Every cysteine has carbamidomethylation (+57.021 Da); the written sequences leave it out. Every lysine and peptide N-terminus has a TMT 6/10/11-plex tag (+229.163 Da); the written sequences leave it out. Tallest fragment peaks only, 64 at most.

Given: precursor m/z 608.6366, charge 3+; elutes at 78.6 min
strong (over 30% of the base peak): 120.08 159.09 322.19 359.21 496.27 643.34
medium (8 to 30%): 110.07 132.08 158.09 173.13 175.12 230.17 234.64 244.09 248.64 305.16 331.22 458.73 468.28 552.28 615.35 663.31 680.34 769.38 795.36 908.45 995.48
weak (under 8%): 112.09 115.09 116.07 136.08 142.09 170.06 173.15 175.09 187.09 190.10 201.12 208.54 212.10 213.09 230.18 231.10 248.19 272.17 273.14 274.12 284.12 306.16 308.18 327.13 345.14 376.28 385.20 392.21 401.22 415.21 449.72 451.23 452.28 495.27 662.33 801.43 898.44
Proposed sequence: EHFWSIDQTEFR (almost certain)
Mods: only the fixed ones; Formula: C81[13C]4H119N20[15N]O24; Intensity explained: 84%; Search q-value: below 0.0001; Protein's organism: Homo sapiens; Measured neutral mass: 1822.888 Da; Residues whose order the peaks leave open: none
Peaks accounted for:
ion	m/z
immonium H	110.07
immonium R-NH3	112.09
immonium F	120.08
y1-NH3+	158.09
immonium W	159.09
internal-SI-CO	173.13
y1+	175.12
internal-SI	201.12
internal-TE-H2O	213.09
intact tag	230.17
internal-TE	231.10
internal-DQ	244.09
b2++	248.64
internal-WS	274.12
y2-NH3+	305.16
y2+	322.19
internal-DQT-H2O	327.13
a1+	331.22
internal-DQT	345.14
b1+	359.21
b4++	415.21
b5-H2O++	449.72
y3+	451.23
b5++	458.73
a2+	468.28
b2+	496.27
y4+	552.28
a3+	615.35
b3+	643.34
y5-H2O+	662.33
y5-NH3+	663.31
y5+	680.34
y6+	795.36
b5-H2O+	898.44
y7+	908.45
y8+	995.48

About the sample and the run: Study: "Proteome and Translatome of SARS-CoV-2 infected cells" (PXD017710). The material is from Homo sapiens. Sample details: run type: fraction series; material: cells; fraction: 4. Proteins were proteolysed with trypsin. Peptides were fragmented with HCD and the spectra were recorded on Q Exactive HF.